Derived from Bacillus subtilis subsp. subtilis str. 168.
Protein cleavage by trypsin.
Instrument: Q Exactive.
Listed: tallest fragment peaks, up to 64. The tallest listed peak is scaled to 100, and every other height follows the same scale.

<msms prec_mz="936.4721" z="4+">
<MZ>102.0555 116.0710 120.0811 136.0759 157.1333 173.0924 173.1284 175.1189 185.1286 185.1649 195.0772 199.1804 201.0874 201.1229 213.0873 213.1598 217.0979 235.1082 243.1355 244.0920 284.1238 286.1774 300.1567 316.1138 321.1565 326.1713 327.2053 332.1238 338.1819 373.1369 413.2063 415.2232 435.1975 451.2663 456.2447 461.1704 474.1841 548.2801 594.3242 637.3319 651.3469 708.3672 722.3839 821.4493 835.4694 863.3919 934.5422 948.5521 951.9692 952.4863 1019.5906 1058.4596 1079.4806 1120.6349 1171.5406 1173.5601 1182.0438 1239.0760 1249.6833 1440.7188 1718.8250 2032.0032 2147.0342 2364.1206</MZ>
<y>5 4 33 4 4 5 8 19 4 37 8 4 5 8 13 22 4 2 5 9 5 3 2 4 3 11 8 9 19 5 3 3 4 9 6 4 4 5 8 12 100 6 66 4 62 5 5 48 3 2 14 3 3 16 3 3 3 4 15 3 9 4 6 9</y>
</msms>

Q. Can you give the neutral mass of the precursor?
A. Evaluating 4 × (m/z − 1.00728) gives 3741.859 Da.

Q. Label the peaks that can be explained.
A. {"y1 +R": 175.1189, "y2 +Y": 338.1819, "y3 +L": 451.2663, "y4 +E(me)": 594.3242, "y5 +G": 651.3469, "y6 +A": 722.3839, "y7 +I": 835.4694, "y8 +I": 948.5521, "y9 +A": 1019.5906, "y10 +T": 1120.6349, "y11 +E": 1249.6833, "b2 +IV": 213.1598, "b3 +N": 327.2053, "b4 +E": 456.2447, "b9": 1058.4596, "b10 +L": 1171.5406, "b12 +IR": 1440.7188, "b14 +YD": 1718.8250, "b16++ +LA": 951.9692, "b17 +E": 2032.0032, "b18 +D": 2147.0342, "y2-NH3": 321.1565, "b20-H2O++": 1182.0438, "b21-NH3++": 1239.0760, "a2": 185.1649, "internal-LA-CO": 157.1333, "internal-TA": 173.0924, "internal-SI-CO": 173.1284, "internal-LA": 185.1286, "internal-AE": 201.0874, "internal-SI": 201.1229, "internal-FS-H2O": 217.0979, "internal-FS": 235.1082, "internal-EL": 243.1355, "internal-NE": 244.0920, "internal-TAI": 286.1774, "internal-DLA": 300.1567, "internal-AED": 316.1138, "internal-NEE": 373.1369, "internal-RYD": 435.1975, "internal-NEET": 474.1841, "internal-IRYD": 548.2801, "imm. E": 102.0555, "imm. F": 120.0811, "imm. Y": 136.0759}

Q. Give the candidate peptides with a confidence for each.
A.
#1 IVNEETNEELIRYDLAEDFSIETAIIAGE(me)LYR (90%)

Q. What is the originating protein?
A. General stress protein 16U (yceD, P80875), residues 132 to 163.